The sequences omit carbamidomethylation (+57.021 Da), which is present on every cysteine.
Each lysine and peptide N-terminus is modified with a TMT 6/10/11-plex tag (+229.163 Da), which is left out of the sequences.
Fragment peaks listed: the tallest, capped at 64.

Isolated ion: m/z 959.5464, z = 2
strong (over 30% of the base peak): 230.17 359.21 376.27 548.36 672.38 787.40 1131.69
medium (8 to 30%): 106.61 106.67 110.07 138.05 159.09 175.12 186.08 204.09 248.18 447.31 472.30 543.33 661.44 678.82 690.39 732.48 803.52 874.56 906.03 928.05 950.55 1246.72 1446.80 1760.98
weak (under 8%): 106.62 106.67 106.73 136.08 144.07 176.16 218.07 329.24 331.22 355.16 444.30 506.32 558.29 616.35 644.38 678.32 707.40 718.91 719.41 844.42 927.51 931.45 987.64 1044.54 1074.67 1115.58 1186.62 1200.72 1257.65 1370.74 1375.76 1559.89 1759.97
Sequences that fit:
1. ELAEN(+0.98)GSIAAALTAK | firm
Formula: C78[13C]8H146N18[15N]2O28
Monoisotopic mass: 1917.0825 Da
Mass error: -2.2 ppm
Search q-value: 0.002
Ions assigned:
230.17	intact tag
331.22	a1
359.21	b1
376.27	y1
444.30	a2
447.31	y2
472.30	b2
543.33	b3
548.36	y3
644.38	a4
661.44	y4
672.38	b4
732.48	y5
787.40	b5
803.52	y6
844.42	b6
874.56	y7
931.45	b7
950.55	precursor-H2O^2+
987.64	y8
1044.54	b8
1074.67	y9
1115.58	b9
1131.69	y10
1186.62	b10
1246.72	y11
1257.65	b11
1370.74	b12
1375.76	y12
1446.80	y13
1559.89	y14

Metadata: This sample is of Oceanidesulfovibrio marinus origin. The digestion used trypsin. These are HCD spectra acquired on Q Exactive Plus.